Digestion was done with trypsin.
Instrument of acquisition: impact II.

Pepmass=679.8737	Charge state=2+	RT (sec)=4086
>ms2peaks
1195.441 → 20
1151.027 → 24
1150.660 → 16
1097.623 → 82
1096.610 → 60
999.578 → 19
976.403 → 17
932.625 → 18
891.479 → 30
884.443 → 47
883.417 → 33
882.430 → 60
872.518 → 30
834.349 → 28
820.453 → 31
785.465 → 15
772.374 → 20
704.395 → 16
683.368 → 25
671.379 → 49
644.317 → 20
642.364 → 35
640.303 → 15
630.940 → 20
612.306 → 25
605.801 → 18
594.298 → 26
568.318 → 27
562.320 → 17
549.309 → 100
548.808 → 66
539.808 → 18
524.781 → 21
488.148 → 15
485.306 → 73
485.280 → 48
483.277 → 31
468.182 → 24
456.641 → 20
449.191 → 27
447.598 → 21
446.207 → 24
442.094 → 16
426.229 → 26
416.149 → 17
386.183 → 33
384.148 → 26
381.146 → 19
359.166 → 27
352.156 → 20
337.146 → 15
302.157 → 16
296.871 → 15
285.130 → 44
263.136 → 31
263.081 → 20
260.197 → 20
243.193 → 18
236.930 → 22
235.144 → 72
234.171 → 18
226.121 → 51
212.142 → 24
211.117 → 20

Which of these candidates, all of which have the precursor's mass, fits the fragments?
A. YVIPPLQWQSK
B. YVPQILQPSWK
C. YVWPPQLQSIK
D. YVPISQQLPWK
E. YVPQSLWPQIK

Choose E, YVPQSLWPQIK. Matched b and y ions per candidate: 3 for A, 4 for B, 4 for C, 5 for D and 7 for E.

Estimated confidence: almost certain
Matched peaks: 260.197 -> y2, 485.306 -> y4, 671.379 -> y5, 999.578 -> y8, 1096.610 -> y9, 548.808 -> y9++, 263.136 -> b2, 539.808 -> y9-H2O++, 235.144 -> a2